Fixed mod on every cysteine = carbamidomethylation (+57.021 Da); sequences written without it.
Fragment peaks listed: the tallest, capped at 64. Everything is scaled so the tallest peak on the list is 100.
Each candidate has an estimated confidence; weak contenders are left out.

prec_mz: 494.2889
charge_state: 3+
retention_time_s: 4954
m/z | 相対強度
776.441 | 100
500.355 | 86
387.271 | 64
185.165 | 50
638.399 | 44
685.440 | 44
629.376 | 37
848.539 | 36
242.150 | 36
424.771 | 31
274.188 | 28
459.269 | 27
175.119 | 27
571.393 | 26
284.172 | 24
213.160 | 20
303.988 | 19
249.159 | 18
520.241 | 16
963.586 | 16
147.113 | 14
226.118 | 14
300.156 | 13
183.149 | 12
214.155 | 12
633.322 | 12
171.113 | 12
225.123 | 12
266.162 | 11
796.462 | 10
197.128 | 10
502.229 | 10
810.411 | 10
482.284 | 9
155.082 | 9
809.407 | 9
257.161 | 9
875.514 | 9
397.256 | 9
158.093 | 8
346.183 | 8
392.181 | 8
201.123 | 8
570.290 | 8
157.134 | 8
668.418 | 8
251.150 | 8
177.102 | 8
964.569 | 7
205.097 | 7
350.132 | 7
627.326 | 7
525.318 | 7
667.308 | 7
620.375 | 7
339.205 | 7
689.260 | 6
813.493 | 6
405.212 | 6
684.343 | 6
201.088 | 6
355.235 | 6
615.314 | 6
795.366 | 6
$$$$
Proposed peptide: IQLYDPILQIHK 0.99
Modifications: none; Formula: C70H113N17O18; Calculated mass: 1479.8449 Da; Explained intensity: 27%; Bond coverage: 9 of 11; From protein: Lipopolysaccharide-binding protein (LBP, Q2TBI0); Protein positions: 456-467; Protein's organism: Bos taurus
Peak annotations: 147.113: y1, 214.155: a2, 225.123: b2-NH3, 242.150: b2, 266.162: y2-H2O, 284.172: y2, 355.235: b3, 392.181: int(LYD), 397.256: y3, 405.212: int(QLY), 424.771: y7^2, 482.284: y8^2, 520.241: int(QLYD), 525.318: y4, 615.314: b5-H2O, 633.322: b5, 638.399: y5, 848.539: y7

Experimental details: The sample under study is from Bos taurus. The sample: material: testes parenchyma. The digestion used trypsin. The measurements used Q Exactive as the mass spectrometer and HCD for fragmentation.